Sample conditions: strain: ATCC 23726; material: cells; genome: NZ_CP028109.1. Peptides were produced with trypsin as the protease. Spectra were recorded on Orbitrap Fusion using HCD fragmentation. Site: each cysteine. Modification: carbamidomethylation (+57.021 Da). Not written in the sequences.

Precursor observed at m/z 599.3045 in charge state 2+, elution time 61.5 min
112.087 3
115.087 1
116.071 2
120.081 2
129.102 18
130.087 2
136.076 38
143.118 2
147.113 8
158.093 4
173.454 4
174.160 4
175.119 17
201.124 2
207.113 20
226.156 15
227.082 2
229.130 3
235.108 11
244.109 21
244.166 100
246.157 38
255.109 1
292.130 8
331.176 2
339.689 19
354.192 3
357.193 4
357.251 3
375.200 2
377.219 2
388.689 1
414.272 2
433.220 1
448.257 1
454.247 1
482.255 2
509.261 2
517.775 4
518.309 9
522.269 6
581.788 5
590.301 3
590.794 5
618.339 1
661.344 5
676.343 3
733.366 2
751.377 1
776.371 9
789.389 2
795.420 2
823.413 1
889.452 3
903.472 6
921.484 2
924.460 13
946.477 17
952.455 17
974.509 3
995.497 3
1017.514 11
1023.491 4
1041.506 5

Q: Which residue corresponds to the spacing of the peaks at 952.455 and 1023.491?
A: The distance between the peaks is 71.036, which fits the residue mass of alanine (A), 71.037.

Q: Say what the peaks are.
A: 136.076 = imm. Y | 246.157 = y2 | 207.113 = a2 | 339.689 = y5++ | 952.455 = b8 | 175.119 = y1 | 946.477 = y8-NH3 | 924.460 = a8 | 1017.514 = y9-NH3 | 235.108 = b2 | 776.371 = y6-NH3 | 292.130 = b3 | 522.269 = y4 | 661.344 = y5-NH3 | 590.794 = p-NH3++ | 1023.491 = b9 | 517.775 = y9++ | 357.193 = y3-H2O | 158.093 = y1-NH3 | 995.497 = a9 | 676.343 = b6 | 590.301 = p-H2O++ | 112.087 = imm. R-NH3 | 229.130 = y2-NH3 | 889.452 = y7-NH3 | 482.255 = y8++ | 375.200 = y3 | 795.420 = a7 | 509.261 = y9-NH3++ | 120.081 = imm. F | 331.176 = y5-NH3++ | 388.689 = y6-NH3++ | 433.220 = int RFE | 823.413 = b7

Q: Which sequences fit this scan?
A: YAGLDRFEAR
Confidence in the match: 99%

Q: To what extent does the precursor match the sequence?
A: Against the calculated m/z of 599.3042, the error is +0.5 ppm.